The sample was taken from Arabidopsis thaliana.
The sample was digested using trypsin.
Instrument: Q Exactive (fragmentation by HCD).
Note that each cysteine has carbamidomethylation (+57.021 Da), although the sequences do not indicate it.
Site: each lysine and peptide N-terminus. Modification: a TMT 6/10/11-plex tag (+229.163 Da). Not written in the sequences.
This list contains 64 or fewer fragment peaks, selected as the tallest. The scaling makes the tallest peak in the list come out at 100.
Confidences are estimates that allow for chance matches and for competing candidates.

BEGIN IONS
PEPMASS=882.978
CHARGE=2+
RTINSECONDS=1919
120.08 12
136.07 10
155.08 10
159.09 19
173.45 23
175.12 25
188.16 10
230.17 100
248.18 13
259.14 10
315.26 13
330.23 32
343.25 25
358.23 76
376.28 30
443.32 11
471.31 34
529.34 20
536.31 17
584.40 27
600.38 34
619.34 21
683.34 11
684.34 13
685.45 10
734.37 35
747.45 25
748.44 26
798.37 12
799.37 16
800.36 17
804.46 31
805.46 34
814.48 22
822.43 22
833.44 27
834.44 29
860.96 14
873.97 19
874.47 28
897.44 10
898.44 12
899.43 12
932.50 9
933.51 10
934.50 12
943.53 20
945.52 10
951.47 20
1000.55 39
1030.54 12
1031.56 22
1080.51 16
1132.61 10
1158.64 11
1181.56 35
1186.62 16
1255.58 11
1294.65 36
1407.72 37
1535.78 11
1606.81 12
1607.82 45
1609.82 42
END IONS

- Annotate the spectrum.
  * 120.08 = immonium F
* 159.09 = immonium W
* 175.12 = y1
* 230.17 = cleaved tag
* 259.14 = y2-NH3
* 330.23 = a1
* 358.23 = b1
* 443.32 = a2
* 471.31 = b2
* 584.40 = b3
* 685.45 = b4
* 814.48 = b5
* 822.43 = y7
* 873.97 = precursor-H2O^2
* 874.47 = precursor-NH3^2
* 943.53 = b6
* 951.47 = y8
* 1000.55 = b7
* 1080.51 = y9
* 1158.64 = a8
* 1181.56 = y10
* 1186.62 = b8
* 1294.65 = y11
* 1407.72 = y12

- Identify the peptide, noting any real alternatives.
  QILTEEGWVGFTR [0.99]
Probably mixed in: IWAFGPETTGPNM(+15.99)VVDM(+15.99)CK, 3+, precursor 881.77. Ions: y1 376.28, y2 536.31, y3 683.34, y4 798.37, b5 804.46, y5 897.44